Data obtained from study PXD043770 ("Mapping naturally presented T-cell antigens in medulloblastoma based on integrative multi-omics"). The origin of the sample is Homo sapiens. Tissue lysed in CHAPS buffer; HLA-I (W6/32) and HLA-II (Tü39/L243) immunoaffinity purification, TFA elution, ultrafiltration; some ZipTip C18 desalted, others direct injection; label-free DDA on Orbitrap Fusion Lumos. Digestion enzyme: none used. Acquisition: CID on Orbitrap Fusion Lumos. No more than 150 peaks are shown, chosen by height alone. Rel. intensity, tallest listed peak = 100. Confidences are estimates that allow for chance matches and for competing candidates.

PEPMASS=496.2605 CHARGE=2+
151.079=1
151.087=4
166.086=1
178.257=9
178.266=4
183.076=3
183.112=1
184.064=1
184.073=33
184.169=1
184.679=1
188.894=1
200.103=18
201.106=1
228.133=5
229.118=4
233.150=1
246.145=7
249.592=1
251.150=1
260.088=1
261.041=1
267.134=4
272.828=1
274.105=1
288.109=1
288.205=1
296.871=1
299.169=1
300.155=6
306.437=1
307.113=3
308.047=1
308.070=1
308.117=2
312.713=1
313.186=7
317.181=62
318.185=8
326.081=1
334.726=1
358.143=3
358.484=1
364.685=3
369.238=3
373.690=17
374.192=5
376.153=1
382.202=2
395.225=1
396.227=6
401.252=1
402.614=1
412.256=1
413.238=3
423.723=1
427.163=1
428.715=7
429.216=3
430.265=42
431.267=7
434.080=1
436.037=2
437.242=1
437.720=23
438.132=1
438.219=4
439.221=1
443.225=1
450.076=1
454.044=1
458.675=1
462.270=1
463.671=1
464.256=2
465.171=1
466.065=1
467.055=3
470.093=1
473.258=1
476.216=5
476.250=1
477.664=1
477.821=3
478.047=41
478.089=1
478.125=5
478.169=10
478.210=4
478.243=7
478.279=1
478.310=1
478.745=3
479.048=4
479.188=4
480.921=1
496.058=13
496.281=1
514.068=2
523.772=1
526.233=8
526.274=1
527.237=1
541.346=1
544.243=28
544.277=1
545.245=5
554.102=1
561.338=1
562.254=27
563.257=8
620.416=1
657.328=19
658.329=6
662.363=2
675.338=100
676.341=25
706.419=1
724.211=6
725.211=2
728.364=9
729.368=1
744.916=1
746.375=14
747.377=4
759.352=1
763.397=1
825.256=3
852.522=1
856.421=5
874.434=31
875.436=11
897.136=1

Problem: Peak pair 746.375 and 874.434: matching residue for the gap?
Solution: gap=128.059; residue=glutamine (Q); residue mass=128.059

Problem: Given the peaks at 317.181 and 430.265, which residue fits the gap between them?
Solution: The residue matching the gap of 113.084 is leucine or isoleucine (L/I), residue mass 113.084.

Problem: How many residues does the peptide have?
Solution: 9 residues.

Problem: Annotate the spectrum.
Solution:
  200.103 internal AQ
  201.106 internal AQ isotope
  228.133 y2-H2O
  229.118 b2
  246.145 y2
  299.169 y3-H2O
  300.155 y3-NH3
  313.186 internal IAQ
  317.181 y3
  318.185 y3 isotope
  358.143 b3-H2O
  376.153 b3
  412.256 y4-H2O
  413.238 y4-NH3
  430.265 y4
  431.267 y4 isotope
  544.243 b5-H2O
  545.245 b5-H2O isotope
  562.254 b5
  563.257 b5 isotope
  657.328 b6-H2O
  658.329 b6-H2O isotope
  675.338 b6
  676.341 b6 isotope
  728.364 b7-H2O
  729.368 b7-H2O isotope
  746.375 b7
  747.377 b7 isotope
  763.397 y7
  856.421 b8-H2O
  874.434 b8
  875.436 b8 isotope

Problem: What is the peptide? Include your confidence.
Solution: EVM[Oxidation]SVIAQV - secure

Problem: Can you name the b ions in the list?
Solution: b2, b3, b5, b6, b7 and b8.